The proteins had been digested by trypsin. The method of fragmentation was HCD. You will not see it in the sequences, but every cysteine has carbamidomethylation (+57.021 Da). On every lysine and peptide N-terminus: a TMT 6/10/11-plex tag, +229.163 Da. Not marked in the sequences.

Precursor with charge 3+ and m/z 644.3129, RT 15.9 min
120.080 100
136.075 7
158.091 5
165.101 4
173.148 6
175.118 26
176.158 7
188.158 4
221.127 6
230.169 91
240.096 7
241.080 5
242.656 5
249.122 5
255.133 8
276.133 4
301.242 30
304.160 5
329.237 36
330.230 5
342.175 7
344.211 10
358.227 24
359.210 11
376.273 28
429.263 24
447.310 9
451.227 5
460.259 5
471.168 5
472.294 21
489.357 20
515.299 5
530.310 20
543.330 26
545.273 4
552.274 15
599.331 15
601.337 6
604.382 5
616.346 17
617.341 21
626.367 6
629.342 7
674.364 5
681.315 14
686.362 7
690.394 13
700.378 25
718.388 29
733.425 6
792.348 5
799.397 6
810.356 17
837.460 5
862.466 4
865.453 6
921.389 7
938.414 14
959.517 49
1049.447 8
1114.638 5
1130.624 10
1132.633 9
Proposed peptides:
1. QATSTFQQEETFER (0.99)
Modified residues: only the fixed ones
Elemental formula: C80[13C]4H128N21[15N]O30
Calculated mass: 1929.9271 Da
Precursor error: -5.3 ppm
Intensity explained: 56%
Backbone bonds with an ion: 13 of 13
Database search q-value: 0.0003
Residues whose order the peaks leave open: none
Assignments: imm. F 120.08, cleaved tag 230.17, b5 718.39, y1 175.12, b5-H2O 700.38, b2 429.26, b1 358.23, b4 617.34, b3 530.31, y6 810.36, b4-H2O 599.33, y4 552.27, y5 681.32, y7 938.41, a5 690.39, y8-NH3 1049.45, y7-NH3 921.39, TF-CO internal 221.13, b6 865.45, a1 330.23, y1-NH3 158.09, y2 304.16, a6 837.46, y3 451.23, TF internal 249.12, y6-H2O 792.35, FQ internal 276.13